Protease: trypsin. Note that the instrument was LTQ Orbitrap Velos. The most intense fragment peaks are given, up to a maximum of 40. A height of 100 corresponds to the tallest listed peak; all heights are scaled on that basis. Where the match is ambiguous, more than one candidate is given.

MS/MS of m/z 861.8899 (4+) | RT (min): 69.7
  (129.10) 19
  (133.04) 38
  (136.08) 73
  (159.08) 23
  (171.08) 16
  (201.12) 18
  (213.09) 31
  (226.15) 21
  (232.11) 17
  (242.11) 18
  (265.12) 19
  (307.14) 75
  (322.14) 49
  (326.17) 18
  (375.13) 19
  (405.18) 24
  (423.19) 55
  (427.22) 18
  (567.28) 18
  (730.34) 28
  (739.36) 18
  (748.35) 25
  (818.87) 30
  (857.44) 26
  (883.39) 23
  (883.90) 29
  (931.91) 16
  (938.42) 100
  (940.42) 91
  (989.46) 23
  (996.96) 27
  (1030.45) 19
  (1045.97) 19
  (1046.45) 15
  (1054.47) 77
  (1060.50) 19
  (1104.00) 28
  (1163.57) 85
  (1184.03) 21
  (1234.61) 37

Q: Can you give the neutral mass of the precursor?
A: The value is 3443.530 Da, the product of (m/z − 1.00728) and 4.

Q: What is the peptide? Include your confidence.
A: TGYTPDITGTAC(cam)VDLNEC(cam)NQAPKPC(cam)NFIC(cam)K
Reliability: 0.99
Alternative assignments: none found

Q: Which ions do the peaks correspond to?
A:
y2 307.14
y7 938.42
y9 1163.57
y10 1234.61
y13++ 818.87
y14++ 883.39
y15++ 940.42
y16++ 996.96
y17++ 1054.47
y18++ 1104.00
y19++ 1184.03
b2 159.08
b3 322.14
b4 423.19
b7 748.35
y1-H2O 129.10
y15-NH3++ 931.91
y17-NH3++ 1045.97
b4-H2O 405.18
b7-H2O 730.34
b10-H2O 989.46
b11-H2O 1060.50
internal PD 213.09
internal PK 226.15
internal YT 265.12
internal PDI 326.17
internal C(cam)VD 375.13
internal TPDI 427.22
imm C(cam) 133.04
imm Y 136.08
y14++ 13C 883.90

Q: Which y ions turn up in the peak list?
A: y2, y7, y9, y10, y13, y14, y15, y16, y17, y18 and y19.

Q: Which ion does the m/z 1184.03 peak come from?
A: That's y19++ at m/z 1184.03, in other words the last 19 residues (CVDLNECNQAPKPCNFICK), charge 2+.

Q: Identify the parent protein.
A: Fibrillin-1 (Fbn1, Q61554), residues 2433 to 2462.